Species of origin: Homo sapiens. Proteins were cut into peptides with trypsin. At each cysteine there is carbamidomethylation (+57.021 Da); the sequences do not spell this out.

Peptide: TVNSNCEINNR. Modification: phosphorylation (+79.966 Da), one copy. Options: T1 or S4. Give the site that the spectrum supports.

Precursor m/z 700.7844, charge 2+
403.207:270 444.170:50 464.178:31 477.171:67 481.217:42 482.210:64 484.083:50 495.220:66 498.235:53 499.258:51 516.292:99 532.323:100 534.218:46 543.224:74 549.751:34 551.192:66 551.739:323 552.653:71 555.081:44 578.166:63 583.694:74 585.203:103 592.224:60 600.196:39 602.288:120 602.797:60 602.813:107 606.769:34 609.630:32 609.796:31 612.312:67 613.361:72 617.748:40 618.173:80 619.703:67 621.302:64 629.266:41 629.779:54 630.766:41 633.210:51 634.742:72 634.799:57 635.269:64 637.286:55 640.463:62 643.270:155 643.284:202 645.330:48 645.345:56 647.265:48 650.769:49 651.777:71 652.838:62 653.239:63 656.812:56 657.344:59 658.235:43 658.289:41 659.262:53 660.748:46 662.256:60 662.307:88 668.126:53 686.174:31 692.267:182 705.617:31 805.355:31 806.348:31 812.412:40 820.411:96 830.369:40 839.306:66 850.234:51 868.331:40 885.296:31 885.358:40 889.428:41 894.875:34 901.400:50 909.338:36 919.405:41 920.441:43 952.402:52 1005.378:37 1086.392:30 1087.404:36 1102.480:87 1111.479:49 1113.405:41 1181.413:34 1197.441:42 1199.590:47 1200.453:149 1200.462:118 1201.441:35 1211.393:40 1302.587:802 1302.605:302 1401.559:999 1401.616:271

The site of modification is S4; the peptide is TVNS(ph)NCEINNR. S4 accounts for y8 at 1086.392 and y9 at 1200.453, which T1 cannot do.

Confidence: confident
Annotated peaks: 403.207 y3; 498.235 b5-H3PO4; 499.258 y4-NH3; 516.292 y4; 551.739 y9-H3PO4²⁺; 592.224 y9-NH3²⁺; 645.330 y5; 692.267 prec-NH3²⁺; 805.355 y6; 885.296 b7; 901.400 y7-H2O; 919.405 y7; 1086.392 y8; 1087.404 y8 13C; 1102.480 y9-H3PO4; 1200.453 y9